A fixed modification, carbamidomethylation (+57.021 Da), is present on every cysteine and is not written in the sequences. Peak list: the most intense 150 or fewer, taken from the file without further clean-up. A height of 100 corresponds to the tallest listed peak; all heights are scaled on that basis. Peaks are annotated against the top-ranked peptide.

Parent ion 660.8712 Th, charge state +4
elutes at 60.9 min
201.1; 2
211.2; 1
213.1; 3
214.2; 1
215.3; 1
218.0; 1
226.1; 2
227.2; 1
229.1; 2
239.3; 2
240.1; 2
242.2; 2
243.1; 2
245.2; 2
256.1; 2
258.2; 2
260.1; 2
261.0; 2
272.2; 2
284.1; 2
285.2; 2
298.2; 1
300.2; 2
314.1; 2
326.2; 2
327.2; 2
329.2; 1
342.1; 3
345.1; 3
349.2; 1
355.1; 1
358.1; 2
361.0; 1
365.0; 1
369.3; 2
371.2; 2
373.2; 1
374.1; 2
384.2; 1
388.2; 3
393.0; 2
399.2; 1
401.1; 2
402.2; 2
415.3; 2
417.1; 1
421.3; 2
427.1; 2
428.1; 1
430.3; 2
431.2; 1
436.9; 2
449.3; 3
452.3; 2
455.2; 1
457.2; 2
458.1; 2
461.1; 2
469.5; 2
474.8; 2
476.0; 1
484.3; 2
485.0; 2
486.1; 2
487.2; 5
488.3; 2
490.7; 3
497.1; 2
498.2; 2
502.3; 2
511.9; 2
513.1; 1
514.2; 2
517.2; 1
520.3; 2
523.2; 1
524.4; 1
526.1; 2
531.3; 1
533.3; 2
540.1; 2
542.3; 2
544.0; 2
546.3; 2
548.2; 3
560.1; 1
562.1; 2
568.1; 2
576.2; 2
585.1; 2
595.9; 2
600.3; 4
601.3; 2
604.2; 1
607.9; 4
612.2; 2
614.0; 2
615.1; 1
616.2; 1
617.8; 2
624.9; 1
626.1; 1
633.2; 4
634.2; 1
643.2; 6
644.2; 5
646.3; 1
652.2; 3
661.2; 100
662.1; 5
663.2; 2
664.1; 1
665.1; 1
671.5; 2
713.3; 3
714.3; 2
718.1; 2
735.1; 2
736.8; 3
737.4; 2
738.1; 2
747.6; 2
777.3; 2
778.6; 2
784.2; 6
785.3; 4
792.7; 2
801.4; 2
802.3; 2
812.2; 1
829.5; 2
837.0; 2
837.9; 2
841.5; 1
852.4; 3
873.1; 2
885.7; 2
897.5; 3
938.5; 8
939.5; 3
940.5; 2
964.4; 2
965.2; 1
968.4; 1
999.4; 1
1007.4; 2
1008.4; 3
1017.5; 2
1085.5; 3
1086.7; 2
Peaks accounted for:
256.1,y2-H2O
358.1,b4
388.2,y3
449.3,b9++
455.2,b5
487.2,y4
488.3,y4 isotope
600.3,y5
601.3,y5 isotope
713.3,y6
736.8,y12++
801.4,y13++
837.0,y14++
841.5,y7
852.4,b16++
897.5,b9
938.5,y8
939.5,y8 isotope
964.4,b18++
968.4,b10
1085.5,y9
1086.7,y9 isotope
Proposed peptide: ATGKPLSELAAEMQKFPQLLVNVR (99%)
Elemental formula: C118H198N32O34S
Error: +3.3 ppm

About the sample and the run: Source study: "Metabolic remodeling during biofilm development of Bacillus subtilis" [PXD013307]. Sample from Bacillus subtilis subsp. subtilis NCIB 3610 = ATCC 6051 = DSM 10. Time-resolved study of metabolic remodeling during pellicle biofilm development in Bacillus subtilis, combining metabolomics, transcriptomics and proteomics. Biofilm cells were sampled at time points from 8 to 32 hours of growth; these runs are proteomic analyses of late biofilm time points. The sample: strain: NCIB 3610; material: pellicle biofilm cells; time: 28 h. The protease used was trypsin. Fragmentation was carried out by HCD. Low-resolution MS/MS; allow 0.5 m/z on fragment masses.